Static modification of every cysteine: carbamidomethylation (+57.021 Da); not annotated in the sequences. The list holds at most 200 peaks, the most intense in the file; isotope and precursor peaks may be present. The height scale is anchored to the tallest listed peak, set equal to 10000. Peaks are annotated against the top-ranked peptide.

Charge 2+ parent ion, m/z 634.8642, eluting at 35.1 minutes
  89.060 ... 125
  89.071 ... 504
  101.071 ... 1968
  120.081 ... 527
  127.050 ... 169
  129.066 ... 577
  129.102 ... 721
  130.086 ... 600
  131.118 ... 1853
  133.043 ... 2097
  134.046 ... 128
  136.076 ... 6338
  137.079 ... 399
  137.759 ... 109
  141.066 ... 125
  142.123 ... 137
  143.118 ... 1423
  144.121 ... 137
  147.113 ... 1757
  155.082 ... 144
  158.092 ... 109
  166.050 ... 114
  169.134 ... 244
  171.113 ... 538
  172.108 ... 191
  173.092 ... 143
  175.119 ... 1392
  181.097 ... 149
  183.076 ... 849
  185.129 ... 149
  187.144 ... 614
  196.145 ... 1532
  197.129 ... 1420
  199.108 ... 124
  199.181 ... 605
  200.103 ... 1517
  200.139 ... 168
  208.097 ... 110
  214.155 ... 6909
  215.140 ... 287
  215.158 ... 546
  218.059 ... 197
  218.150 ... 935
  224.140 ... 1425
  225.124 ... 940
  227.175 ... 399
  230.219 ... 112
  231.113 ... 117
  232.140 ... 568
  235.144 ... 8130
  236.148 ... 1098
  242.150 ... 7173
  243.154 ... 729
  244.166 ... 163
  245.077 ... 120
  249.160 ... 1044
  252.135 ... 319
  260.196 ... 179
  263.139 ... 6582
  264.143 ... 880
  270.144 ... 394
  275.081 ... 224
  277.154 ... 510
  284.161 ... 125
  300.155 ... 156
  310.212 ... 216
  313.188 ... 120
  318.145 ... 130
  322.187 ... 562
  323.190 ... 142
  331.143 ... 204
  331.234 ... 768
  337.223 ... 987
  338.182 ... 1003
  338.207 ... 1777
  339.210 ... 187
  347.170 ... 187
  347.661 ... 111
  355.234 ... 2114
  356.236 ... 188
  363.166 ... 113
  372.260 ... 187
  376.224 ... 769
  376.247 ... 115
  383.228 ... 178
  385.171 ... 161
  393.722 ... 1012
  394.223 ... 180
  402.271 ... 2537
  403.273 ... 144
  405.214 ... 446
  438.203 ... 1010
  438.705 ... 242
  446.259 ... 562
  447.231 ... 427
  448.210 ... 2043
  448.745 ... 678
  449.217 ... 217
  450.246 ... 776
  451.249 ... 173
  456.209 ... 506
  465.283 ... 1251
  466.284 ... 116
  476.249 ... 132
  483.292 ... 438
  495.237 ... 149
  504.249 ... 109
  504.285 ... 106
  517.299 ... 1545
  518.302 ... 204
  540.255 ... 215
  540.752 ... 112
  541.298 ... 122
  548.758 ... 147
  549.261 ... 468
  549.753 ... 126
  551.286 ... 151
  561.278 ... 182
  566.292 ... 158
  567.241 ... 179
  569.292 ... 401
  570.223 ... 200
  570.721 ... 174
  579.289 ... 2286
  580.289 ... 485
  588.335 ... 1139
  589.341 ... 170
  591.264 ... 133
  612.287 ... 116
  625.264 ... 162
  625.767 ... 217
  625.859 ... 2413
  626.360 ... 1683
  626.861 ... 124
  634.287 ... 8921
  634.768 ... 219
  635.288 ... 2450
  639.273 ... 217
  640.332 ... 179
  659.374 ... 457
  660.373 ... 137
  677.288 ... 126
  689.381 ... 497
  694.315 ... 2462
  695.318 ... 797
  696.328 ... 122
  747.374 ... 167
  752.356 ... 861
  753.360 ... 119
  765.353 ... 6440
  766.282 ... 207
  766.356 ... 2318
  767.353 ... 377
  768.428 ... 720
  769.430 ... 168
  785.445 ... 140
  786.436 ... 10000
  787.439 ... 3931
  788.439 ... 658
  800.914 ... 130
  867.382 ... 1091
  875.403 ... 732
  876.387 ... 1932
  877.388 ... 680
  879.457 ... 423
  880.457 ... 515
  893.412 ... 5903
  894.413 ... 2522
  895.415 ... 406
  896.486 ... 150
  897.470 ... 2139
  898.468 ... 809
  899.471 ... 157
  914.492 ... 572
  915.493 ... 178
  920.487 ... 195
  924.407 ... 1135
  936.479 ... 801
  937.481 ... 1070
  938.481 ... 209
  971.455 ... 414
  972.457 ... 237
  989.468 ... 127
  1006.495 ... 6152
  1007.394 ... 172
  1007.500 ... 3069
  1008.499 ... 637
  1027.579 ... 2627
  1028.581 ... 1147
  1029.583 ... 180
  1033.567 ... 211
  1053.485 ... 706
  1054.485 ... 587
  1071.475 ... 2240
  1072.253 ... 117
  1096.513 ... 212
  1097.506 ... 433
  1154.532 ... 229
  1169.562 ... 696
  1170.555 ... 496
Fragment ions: 101.071 (a1), 129.102 (y1-18), 130.086 (y1-17), 147.113 (y1), 200.139 (y2-18), 214.155 (a2), 215.158 (a2 M+1), 218.150 (y2), 224.140 (b2-18), 225.124 (b2-17), 242.150 (b2), 243.154 (b2 M+1), 252.135 (internal PTA-18), 270.144 (internal PTA), 300.155 (internal N(deam)AL), 331.234 (y3), 337.223 (b3-18), 338.207 (b3-17), 339.210 (b3-17 M+1), 355.234 (b3), 356.236 (b3 M+1), 385.171 (internal PTAN(deam)), 393.722 (y8^2), 394.223 (y8^2 M+1), 402.271 (y4), 403.273 (y4 M+1), 448.745 (y9-18^2), 456.209 (internal PTAN(deam)A), 465.283 (b4-18), 466.284 (b4-18 M+1), 483.292 (b4), 517.299 (y5), 518.302 (y5 M+1), 569.292 (internal PTAN(deam)AL), 588.335 (y6), 589.341 (y6 M+1), 625.859 (precursor-18^2), 626.360 (precursor-18^2 M+1), 626.861 (precursor-18^2 M+2), 689.381 (y7), 768.428 (y8-18), 769.430 (y8-18 M+1), 786.436 (y8), 787.439 (y8 M+1), 788.439 (y8 M+2), 896.486 (y9-18), 897.470 (y9-17), 898.468 (y9-17 M+1), 899.471 (y9-17 M+2), 914.492 (y9), 915.493 (y9 M+1), 920.487 (b9-18), 1027.579 (y10), 1028.581 (y10 M+1), 1029.583 (y10 M+2), 1033.567 (b10-18)
Proposed peptides:
  QILQPTAN(deam)ALAK [0.99]
Modified residues: deamidation on N8 | Calculated mass: 1267.7136 Da | Precursor error: +0.2 ppm | Cleavages seen: 10 of 11 | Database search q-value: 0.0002 | Protein match: Phosphoribosylamine--glycine ligase (purD, P74232) | Protein's organism: Synechocystis sp. | Observed mass: 1267.714 Da | Stretches of unproven order: Q1-I2

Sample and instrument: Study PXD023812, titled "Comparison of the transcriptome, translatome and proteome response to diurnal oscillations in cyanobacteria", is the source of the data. The sample under study is from Synechocystis sp. PCC 6803 substr. GT-I. The study asks why oscillating transcription under day-night cycles does not translate into oscillating protein levels in cyanobacteria. Synechocystis sp. PCC 6803 was grown in a turbidostat photobioreactor under an artificial sinusoidal day-night light regime and sampled at five diurnal time points in duplicate. The runs are the shotgun proteomics layer of a transcriptome, translatome and proteome comparison. Sample details: strain: PCC 6803 substrain GT-I; material: cells; medium: BG-11; setting: turbidostat photobioreactor, artificial day-night light regime, 7% CO2. enzyme=trypsin. Spectra from Q Exactive HF, fragmentation method HCD.